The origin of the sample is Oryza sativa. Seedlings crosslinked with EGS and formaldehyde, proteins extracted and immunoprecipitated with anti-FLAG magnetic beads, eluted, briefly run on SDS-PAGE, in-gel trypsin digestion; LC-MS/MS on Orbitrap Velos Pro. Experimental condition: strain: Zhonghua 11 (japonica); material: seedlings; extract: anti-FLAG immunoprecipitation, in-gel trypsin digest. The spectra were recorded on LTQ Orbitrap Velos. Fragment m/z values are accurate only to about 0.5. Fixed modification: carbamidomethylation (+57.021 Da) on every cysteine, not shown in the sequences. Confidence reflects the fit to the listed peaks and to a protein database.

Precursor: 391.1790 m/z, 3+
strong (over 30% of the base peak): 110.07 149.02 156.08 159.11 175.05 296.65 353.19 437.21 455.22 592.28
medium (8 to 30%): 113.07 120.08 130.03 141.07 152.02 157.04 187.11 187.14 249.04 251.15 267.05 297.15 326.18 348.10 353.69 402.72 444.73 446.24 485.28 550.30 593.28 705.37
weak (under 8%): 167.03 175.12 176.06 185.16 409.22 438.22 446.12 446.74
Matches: no confident match
Measured neutral mass: 1170.515 Da